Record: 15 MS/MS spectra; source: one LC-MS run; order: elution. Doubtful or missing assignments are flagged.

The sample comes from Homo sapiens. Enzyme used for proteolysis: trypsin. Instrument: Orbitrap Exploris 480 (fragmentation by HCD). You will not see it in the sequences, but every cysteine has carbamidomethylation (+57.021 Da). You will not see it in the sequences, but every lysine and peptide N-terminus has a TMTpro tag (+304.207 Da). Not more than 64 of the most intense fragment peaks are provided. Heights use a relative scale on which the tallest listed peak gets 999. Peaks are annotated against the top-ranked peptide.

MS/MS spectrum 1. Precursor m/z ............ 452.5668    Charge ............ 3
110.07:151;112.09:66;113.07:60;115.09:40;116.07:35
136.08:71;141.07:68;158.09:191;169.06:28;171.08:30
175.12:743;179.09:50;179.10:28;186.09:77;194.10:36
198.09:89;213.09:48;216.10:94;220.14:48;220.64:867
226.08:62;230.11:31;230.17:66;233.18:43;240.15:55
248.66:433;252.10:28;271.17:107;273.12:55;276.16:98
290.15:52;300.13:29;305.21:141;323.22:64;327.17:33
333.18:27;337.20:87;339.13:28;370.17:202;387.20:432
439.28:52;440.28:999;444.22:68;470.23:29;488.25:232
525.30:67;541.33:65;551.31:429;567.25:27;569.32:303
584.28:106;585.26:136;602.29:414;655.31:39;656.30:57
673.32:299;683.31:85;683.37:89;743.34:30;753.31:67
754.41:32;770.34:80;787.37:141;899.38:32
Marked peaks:
y1 175.12
y2 290.15
y3 387.20
y3++ 194.10
y4 488.25
y5 602.29
y6 673.32
y7 787.37
b2 569.32
b3 683.37
b4 754.41
y1-NH3 158.09
y2-NH3 273.12
y3-NH3 370.17
y4-H2O 470.23
y5-H2O 584.28
y5-NH3 585.26
y6-H2O 655.31
y6-NH3 656.30
y7-NH3 770.34
b2-H2O 551.31
a1 440.28
a2 541.33
int NA 186.09
int TN-H2O 198.09
int PD 213.09
int TN 216.10
int NAN 300.13
R-NH3 immonium 112.09
Y immonium 136.08
cleaved tag 305.21
Leading candidate: YTNANTPDR
Assignment confidence: 99%
Competing matches: n/a
Modifications: only the fixed ones
Calculated monoisotopic mass: 1354.6802 Da
Share of listed intensity explained: 66%
Bonds covered: 7 of 8
Order not fixed by the main ion series: Y1-T2

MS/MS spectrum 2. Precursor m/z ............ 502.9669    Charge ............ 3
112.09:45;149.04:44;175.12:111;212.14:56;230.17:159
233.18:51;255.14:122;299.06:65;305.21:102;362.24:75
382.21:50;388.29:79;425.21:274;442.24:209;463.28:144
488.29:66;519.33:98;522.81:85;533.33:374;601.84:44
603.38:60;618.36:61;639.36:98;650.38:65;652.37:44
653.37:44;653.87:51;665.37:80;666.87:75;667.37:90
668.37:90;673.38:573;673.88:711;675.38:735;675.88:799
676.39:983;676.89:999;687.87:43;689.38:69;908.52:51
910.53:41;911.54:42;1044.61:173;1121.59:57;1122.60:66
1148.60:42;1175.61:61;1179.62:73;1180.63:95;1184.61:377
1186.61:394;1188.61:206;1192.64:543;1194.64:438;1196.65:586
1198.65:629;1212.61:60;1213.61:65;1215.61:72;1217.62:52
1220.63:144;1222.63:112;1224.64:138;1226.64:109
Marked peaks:
y1 175.12
y7 1044.61
y7++ 522.81
b1 362.24
b2 463.28
b7++ 618.36
y2-NH3 255.14
R-NH3 immonium 112.09
cleaved tag 305.21
Leading candidate: GTPGEKGPR
Assignment confidence: 90%
Competing matches: n/a
Modifications: only the fixed ones
Calculated monoisotopic mass: 1505.8811 Da
Share of listed intensity explained: 7%
Bonds covered: 4 of 8
Order not fixed by the main ion series: P3-G7

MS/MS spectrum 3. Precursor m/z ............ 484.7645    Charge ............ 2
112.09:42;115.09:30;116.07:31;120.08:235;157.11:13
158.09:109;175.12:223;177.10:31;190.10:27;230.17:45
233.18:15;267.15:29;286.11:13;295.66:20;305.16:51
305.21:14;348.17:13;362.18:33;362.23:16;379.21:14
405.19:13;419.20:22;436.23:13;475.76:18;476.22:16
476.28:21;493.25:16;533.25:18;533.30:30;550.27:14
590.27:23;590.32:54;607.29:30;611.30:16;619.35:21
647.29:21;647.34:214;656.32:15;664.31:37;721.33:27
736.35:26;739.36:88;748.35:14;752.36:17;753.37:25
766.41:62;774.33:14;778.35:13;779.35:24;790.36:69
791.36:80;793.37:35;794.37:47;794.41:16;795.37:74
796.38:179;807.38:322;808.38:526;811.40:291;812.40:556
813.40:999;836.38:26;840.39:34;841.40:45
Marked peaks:
y1 175.12
y3 379.21
y4 436.23
y5 493.25
y6 550.27
y7 607.29
b1 362.23
b3 476.28
b4 533.30
b5 590.32
b6 647.34
b7 794.41
y1-H2O 157.11
y1-NH3 158.09
y2-NH3 305.16
y3-NH3 362.18
y4-NH3 419.20
y5-NH3 476.22
y6-NH3 533.25
y7-NH3 590.27
a6 619.35
a7 766.41
precursor-H2O++ 475.76
R-NH3 immonium 112.09
F immonium 120.08
cleaved tag 305.21
Leading candidate: GGGGGGFR
Assignment confidence: 99%
Competing matches: n/a
Modifications: only the fixed ones
Calculated monoisotopic mass: 967.5160 Da
Share of listed intensity explained: 26%
Bonds covered: 7 of 7
Order not fixed by the main ion series: none

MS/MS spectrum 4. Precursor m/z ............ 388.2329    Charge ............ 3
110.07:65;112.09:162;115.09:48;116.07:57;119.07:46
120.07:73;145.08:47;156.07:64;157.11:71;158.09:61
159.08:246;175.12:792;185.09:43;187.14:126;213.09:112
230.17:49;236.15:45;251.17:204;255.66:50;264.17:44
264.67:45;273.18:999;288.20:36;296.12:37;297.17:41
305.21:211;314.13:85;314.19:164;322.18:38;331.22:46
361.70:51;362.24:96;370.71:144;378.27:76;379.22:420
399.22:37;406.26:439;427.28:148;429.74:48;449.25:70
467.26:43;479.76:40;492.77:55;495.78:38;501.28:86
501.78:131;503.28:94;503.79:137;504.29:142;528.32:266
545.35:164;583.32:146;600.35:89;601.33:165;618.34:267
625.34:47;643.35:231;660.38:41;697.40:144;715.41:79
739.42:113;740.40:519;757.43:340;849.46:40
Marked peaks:
y1 175.12
y2 331.22
y4 545.35
y4++ 273.18
y5 660.38
y6 757.43
y6++ 379.22
b1 406.26
b3 618.34
y1-H2O 157.11
y1-NH3 158.09
y2-NH3 314.19
y3-NH3 427.28
y4-NH3 528.32
y4-H2O++ 264.17
y4-NH3++ 264.67
y5-NH3 643.35
y5-NH3++ 322.18
y6-H2O 739.42
y6-NH3 740.40
y6-NH3++ 370.71
a1 378.27
int PD-CO 185.09
int PD 213.09
int PDT-H2O 296.12
int PDT 314.13
int PDTIR 583.32
R-NH3 immonium 112.09
cleaved tag 305.21
Leading candidate: TPDTIRR
Assignment confidence: 99%
Competing matches: n/a
Modifications: only the fixed ones
Calculated monoisotopic mass: 1161.6791 Da
Share of listed intensity explained: 69%
Bonds covered: 5 of 6
Order not fixed by the main ion series: T4-I5

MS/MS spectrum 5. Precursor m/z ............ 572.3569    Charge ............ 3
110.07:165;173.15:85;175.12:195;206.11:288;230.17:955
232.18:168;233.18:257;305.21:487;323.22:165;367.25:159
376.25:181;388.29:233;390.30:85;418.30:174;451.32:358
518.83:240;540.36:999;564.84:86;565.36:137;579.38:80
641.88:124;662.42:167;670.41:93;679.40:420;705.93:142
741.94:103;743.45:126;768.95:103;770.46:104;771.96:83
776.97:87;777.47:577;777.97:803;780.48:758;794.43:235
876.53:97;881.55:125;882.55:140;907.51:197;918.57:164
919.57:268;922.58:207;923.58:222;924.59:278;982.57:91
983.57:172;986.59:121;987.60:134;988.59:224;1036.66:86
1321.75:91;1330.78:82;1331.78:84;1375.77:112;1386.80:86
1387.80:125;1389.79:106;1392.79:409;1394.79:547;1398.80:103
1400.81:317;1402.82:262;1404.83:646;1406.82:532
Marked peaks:
y1 451.32
y2 565.36
y3 679.40
y4 794.43
y5 907.51
y6++ 670.41
b1 376.25
b4 1036.66
b4++ 518.83
cleaved tag 305.21
Leading candidate: AKLDNNK
Assignment confidence: 90%
Competing matches: n/a
Modifications: only the fixed ones
Calculated monoisotopic mass: 1714.0559 Da
Share of listed intensity explained: 16%
Bonds covered: 6 of 6
Order not fixed by the main ion series: none

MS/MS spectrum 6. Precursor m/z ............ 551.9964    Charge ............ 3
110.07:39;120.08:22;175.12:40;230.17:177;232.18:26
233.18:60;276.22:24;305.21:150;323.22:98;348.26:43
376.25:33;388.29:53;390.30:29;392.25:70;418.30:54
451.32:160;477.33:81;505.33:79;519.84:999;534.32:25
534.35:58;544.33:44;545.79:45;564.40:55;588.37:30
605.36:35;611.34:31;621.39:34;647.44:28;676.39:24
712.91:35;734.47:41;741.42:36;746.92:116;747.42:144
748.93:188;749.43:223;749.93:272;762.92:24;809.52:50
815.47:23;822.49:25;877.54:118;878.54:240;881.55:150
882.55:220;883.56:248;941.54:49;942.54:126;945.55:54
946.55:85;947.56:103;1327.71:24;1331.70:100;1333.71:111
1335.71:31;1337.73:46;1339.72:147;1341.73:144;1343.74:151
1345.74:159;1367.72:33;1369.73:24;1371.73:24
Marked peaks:
y1 451.32
y2 564.40
y4 822.49
b1 376.25
b3 534.32
b4 605.36
b5 676.39
b8++ 545.79
b6-NH3 815.47
a1 348.26
cleaved tag 305.21
Leading candidate: AASAAREELK
Assignment confidence: 90%
Competing matches: n/a
Modifications: only the fixed ones
Calculated monoisotopic mass: 1652.9707 Da
Share of listed intensity explained: 10%
Bonds covered: 7 of 9
Order not fixed by the main ion series: A2-S3

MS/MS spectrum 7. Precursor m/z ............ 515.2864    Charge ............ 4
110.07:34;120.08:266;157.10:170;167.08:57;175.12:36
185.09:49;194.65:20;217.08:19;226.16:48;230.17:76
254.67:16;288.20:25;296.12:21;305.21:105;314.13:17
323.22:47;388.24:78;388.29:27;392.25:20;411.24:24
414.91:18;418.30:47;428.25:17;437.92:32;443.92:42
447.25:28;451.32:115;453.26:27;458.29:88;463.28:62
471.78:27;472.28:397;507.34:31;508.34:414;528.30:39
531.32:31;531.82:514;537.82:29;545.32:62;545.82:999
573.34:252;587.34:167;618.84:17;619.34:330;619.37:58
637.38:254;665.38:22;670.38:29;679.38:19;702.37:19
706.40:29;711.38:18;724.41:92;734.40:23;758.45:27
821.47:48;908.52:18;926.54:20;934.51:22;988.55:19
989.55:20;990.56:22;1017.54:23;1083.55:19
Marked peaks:
y1 451.32
y1++ 226.16
y2 508.34
y2++ 254.67
y3 637.38
y4 724.41
y5 821.47
y5++ 411.24
b1 418.30
b3 619.37
b4++ 388.24
b6++ 472.28
b7++ 545.82
b8++ 619.34
b10++ 711.38
y4-H2O 706.40
b4-NH3 758.45
b5-NH3++ 428.25
b6-NH3 926.54
b6-H2O++ 463.28
b10-H2O++ 702.37
int PS-CO 157.10
int PS-H2O 167.08
int PS 185.09
int SE 217.08
int PSE-H2O 296.12
int PSE 314.13
F immonium 120.08
cleaved tag 305.21
Leading candidate: LSNRPAFM[Oxidation]PSEGK
Assignment confidence: 80%
Competing matches: ISNRPAFM[Oxidation]PSEGK (15%)
The sequence fits with Ile and with Leu.

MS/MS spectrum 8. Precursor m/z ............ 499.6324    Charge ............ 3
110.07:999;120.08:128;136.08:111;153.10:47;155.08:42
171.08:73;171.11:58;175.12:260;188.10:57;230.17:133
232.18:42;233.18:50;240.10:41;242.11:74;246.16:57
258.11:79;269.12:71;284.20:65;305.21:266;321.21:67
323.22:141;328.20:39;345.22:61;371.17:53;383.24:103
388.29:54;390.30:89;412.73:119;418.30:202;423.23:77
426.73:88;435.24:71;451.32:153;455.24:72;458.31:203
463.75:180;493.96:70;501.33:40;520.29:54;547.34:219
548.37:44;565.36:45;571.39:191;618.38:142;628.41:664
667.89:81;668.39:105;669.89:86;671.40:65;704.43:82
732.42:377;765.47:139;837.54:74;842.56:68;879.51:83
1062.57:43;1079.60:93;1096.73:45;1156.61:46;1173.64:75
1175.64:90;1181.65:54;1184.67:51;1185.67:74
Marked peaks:
y1 175.12
y2 246.16
y3 345.22
y4 458.31
y5 571.39
y6 628.41
y7 765.47
y7++ 383.24
y8 879.51
y10 1079.60
b1 418.30
b2 547.34
b3 618.38
b4 732.42
b5++ 435.24
b6++ 463.75
b7++ 520.29
y3-NH3 328.20
y10-NH3 1062.57
b5-NH3++ 426.73
b6-NH3++ 455.24
a1 390.30
a4 704.43
precursor-NH3+++ 493.96
int GL 171.11
int GLL 284.20
H immonium 110.07
cleaved tag 305.21
Leading candidate: LEANHGLLVAR
Assignment confidence: 99%
Competing matches: n/a
Modifications: only the fixed ones
Calculated monoisotopic mass: 1495.8796 Da
Share of listed intensity explained: 65%
Bonds covered: 10 of 10
Order not fixed by the main ion series: none

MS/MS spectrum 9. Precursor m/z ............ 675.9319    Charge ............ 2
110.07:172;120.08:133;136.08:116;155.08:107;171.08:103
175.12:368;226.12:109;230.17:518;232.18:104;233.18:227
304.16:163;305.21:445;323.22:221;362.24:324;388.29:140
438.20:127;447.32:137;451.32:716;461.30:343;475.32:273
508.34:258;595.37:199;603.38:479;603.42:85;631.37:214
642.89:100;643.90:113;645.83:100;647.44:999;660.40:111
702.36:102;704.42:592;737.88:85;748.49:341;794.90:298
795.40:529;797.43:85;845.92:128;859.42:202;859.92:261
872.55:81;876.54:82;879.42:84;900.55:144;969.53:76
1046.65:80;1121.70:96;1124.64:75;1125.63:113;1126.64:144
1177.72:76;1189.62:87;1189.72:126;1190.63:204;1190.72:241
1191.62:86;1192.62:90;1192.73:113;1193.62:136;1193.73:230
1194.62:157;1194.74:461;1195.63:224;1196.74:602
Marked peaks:
y1 451.32
y3 647.44
y4 748.49
y5 876.54
b1 362.24
b2 475.32
b3 603.38
b4 704.42
b6 900.55
a2 447.32
a6 872.55
cleaved tag 305.21
Leading candidate: GLQTPVK
Assignment confidence: 95%
Competing matches: n/a
Modifications: only the fixed ones
Calculated monoisotopic mass: 1349.8528 Da
Share of listed intensity explained: 33%
Bonds covered: 5 of 6
Order not fixed by the main ion series: P5-V6

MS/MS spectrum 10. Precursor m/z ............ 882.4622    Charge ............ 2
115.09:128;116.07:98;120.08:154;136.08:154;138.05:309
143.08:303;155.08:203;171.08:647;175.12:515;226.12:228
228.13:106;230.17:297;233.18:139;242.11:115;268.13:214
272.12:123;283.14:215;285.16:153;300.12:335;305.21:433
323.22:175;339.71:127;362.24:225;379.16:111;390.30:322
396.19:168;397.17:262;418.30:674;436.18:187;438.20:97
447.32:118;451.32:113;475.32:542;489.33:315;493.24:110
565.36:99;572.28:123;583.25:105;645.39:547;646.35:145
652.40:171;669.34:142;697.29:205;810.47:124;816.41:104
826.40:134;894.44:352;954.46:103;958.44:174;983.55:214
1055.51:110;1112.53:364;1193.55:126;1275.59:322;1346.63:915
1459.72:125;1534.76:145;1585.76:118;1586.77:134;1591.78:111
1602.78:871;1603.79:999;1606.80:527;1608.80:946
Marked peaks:
y1 175.12
y8 826.40
y9 954.46
y10 1055.51
y11 1112.53
y12 1275.59
y13 1346.63
b1 418.30
b2 489.33
b3 652.40
b5 810.47
a1 390.30
Y immonium 136.08
cleaved tag 305.21
Leading candidate: IAYGTQGSSGYSLR
Assignment confidence: 99%
Competing matches: n/a
Modifications: only the fixed ones
Calculated monoisotopic mass: 1762.9175 Da
Share of listed intensity explained: 27%
Bonds covered: 7 of 13
Order not fixed by the main ion series: G7-L13

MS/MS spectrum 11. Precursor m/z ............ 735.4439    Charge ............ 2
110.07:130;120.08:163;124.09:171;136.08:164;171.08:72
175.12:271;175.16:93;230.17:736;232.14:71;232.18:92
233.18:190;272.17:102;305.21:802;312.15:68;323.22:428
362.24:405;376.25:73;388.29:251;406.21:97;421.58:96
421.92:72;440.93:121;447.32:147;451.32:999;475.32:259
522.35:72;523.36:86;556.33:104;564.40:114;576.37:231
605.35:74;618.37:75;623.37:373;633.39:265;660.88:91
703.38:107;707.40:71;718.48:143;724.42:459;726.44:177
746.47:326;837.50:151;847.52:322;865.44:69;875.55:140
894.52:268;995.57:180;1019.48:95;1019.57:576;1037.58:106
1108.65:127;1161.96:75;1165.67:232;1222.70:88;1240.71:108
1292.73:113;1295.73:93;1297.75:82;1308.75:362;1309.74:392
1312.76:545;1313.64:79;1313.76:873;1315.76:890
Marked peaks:
y1 451.32
y3 623.37
y4 724.42
y5 837.50
y6 894.52
y7 995.57
y8 1108.65
b1 362.24
b2 475.32
b3 576.37
b4 633.39
b5 746.47
b6 847.52
b8 1019.57
y3-H2O 605.35
a2 447.32
a5 718.48
precursor-H2O++ 726.44
cleaved tag 305.21
Leading candidate: GLTGLTGDK
Assignment confidence: 99%
Competing matches: n/a
Modifications: only the fixed ones
Calculated monoisotopic mass: 1468.8746 Da
Share of listed intensity explained: 42%
Bonds covered: 7 of 8
Order not fixed by the main ion series: G7-D8

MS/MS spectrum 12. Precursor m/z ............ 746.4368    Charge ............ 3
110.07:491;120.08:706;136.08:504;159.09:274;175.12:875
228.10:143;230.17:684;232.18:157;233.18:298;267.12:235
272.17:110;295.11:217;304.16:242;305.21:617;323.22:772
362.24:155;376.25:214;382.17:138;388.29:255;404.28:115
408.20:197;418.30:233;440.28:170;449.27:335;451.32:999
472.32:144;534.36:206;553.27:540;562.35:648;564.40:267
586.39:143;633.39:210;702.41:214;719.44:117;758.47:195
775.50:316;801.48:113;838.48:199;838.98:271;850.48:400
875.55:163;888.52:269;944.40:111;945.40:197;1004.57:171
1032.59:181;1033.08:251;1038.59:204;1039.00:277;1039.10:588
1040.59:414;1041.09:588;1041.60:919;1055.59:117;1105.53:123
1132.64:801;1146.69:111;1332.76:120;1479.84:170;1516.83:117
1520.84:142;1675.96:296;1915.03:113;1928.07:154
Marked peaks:
y1 451.32
y2 564.40
y4 775.50
y7 1146.69
y8 1332.76
y9 1479.84
y11 1675.96
y11++ 838.48
b1 362.24
b2 449.27
b3 562.35
b5 758.47
a3 534.36
F immonium 120.08
W immonium 159.09
cleaved tag 305.21
y11++ M+1 838.98
Leading candidate: GSIPVFWSQRPNLK
Assignment confidence: 99%
Competing matches: n/a
Modifications: only the fixed ones
Calculated monoisotopic mass: 2236.2978 Da
Share of listed intensity explained: 30%
Bonds covered: 9 of 13
Order not fixed by the main ion series: P4-V5, S8-R10, P11-N12
Probably co-isolated: RPSANCDPFSVTEALIR, 3+, precursor 746.39. Ions: y1 175.12, y4 472.32, y6 702.41, y7 801.48, y8 888.52, b7 1105.53, y10 1132.64

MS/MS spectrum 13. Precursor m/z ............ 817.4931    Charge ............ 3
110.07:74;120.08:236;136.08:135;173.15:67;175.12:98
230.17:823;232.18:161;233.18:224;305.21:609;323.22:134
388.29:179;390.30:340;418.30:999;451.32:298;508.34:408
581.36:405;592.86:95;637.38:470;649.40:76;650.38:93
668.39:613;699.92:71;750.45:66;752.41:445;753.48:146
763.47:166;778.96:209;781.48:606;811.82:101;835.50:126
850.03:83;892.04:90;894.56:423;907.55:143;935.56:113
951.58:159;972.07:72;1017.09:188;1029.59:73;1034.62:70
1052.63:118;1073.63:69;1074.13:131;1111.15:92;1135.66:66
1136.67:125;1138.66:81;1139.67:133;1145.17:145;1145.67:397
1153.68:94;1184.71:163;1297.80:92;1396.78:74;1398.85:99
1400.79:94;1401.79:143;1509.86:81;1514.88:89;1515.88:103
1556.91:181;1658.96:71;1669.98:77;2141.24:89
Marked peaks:
y1 451.32
y2 508.34
y3 637.38
y4 752.41
y5 1184.71
y5++ 592.86
y6 1297.80
y6++ 649.40
y7 1398.85
y7++ 699.92
y8++ 750.45
y9 1556.91
y9++ 778.96
y10 1669.98
y10++ 835.50
y11++ 892.04
y12++ 935.56
y13++ 1017.09
b1 418.30
b2 581.36
b3 668.39
b4 781.48
b5 894.56
b6 951.58
b7 1052.63
b8 1153.68
b10++ 850.03
b11++ 907.55
b12++ 972.07
b3-H2O 650.38
b4-H2O 763.47
b7-H2O 1034.62
b8-H2O 1135.66
a1 390.30
a4 753.48
precursor-NH3+++ 811.82
Y immonium 136.08
cleaved tag 305.21
Leading candidate: LYSILGTTLKDEGK
Assignment confidence: 99%
Competing matches: n/a
Modifications: only the fixed ones
Calculated monoisotopic mass: 2449.4614 Da
Share of listed intensity explained: 69%
Bonds covered: 13 of 13
Order not fixed by the main ion series: none

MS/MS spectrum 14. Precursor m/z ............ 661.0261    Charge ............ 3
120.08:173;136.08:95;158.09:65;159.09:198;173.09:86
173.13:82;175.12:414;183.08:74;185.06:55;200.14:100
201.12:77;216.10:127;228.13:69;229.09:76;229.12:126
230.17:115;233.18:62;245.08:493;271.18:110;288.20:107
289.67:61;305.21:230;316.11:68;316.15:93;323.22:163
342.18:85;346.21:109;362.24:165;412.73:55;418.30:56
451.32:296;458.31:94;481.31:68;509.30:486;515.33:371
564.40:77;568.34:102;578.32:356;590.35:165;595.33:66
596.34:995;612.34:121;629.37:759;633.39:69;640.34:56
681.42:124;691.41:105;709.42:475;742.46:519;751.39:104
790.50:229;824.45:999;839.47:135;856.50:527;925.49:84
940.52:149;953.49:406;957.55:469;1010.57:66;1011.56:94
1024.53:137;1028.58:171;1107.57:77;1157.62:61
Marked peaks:
y1 175.12
y2 288.20
y4 458.31
y5 515.33
y6 629.37
y7 742.46
y8 856.50
y9 957.55
y10 1028.58
y11 1157.62
b1 362.24
b2 509.30
b3 596.34
b4 709.42
b5 824.45
b6 953.49
b7 1024.53
y1-NH3 158.09
y2-NH3 271.18
y6-NH3 612.34
y8-NH3 839.47
y9-NH3 940.52
y10-H2O 1010.57
y10-NH3 1011.56
b3-H2O 578.32
b4-H2O 691.41
b8-H2O 1107.57
a2 481.31
a3 568.34
a4 681.42
a6 925.49
int AT 173.09
int SL-CO 173.13
int NL-CO 200.14
int SL 201.12
int TN 216.10
int NL 228.13
int NGG 229.09
int LD 229.12
int DE 245.08
int DEA 316.11
int SLD 316.15
int NLN 342.18
F immonium 120.08
cleaved tag 305.21
Leading candidate: GFSLDEATNLNGGLLR
Assignment confidence: 99%
Competing matches: n/a
Modifications: only the fixed ones
Calculated monoisotopic mass: 1980.0601 Da
Share of listed intensity explained: 84%
Bonds covered: 14 of 15
Order not fixed by the main ion series: G13-L14

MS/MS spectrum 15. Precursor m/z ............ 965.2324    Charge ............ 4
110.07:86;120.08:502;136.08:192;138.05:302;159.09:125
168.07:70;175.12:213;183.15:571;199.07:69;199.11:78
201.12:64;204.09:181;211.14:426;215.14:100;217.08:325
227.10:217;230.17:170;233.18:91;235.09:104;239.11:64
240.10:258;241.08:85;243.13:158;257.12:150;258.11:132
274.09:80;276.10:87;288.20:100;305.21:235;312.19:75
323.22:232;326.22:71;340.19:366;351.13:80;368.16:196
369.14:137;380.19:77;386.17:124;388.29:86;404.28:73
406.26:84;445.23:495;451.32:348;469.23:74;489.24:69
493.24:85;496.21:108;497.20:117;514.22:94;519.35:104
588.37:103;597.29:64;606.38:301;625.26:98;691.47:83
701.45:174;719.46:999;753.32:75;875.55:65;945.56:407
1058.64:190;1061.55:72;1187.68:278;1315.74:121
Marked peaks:
y2 235.09
y4 445.23
b1 406.26
b2 519.35
b3 606.38
b4 719.46
b6 945.56
b7 1058.64
b8 1187.68
b9 1315.74
y2-H2O 217.08
b3-H2O 588.37
b4-H2O 701.45
a4 691.47
int LPE 340.19
int EQQ-H2O 368.16
int EQQ 386.17
int PELE 469.23
int EQQQ 514.22
int PELEQ 597.29
cleaved tag 305.21
Leading candidate: TLSLPELEQQQEQQQEQQQEQVQM[Oxidation]LAPLES
Assignment confidence: 90%
Competing matches: n/a
Modifications: oxidation on M24
Calculated monoisotopic mass: 3856.8961 Da
Share of listed intensity explained: 43%
Bonds covered: 10 of 29
Order not fixed by the main ion series: P5-E6, Q10-A26, P27-L28, E29-S30